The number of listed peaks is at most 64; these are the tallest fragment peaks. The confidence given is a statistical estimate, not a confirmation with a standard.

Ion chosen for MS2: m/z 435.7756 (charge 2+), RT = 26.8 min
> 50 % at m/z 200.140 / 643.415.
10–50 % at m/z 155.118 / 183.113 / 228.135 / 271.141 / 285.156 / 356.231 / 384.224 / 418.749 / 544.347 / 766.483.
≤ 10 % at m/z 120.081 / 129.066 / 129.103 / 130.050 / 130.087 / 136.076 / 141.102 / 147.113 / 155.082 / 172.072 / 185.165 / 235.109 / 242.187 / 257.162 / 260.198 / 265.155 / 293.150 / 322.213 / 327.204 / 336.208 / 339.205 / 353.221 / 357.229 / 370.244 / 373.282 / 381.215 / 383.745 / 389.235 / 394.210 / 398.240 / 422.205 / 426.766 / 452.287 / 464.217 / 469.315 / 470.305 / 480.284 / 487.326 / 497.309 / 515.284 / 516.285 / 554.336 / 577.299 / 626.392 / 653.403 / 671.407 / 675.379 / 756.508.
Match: NIVGNLIK
Estimated confidence: 99%
Calculated monoisotopic mass: 869.5335 Da; Protein's organism: Methanococcus maripaludis; Observed mass: 869.537 Da; Residues the ladder does not order: N1-I2
Assignments:
- y1, 147.113
- y2, 260.198
- y3, 373.282
- y4, 487.326
- y5, 544.347
- y6, 643.415
- y6 2+, 322.213
- b2, 228.135
- b3, 327.204
- b4, 384.224
- y1-H2O, 129.103
- y1-NH3, 130.087
- y2-H2O, 242.187
- y4-H2O, 469.315
- y6-NH3, 626.392
- y7-NH3 2+, 370.244
- a2, 200.140
- a4, 356.231
- parent-H2O 2+, 426.766
- internal GN, 172.072
- internal VGN, 271.141
- internal GNL, 285.156
- internal GNLI, 398.240

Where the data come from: Species in the dataset: Nitratidesulfovibrio vulgaris str. Hildenborough and Methanococcus maripaludis S2. Conditions of this sample: treatment: monoculture; material: whole cells; medium: CCMA medium, anaerobic, 37 °C; time: stationary phase. Protein digestion was performed with trypsin. Fragment spectra were generated by HCD and measured on Orbitrap Exploris 480.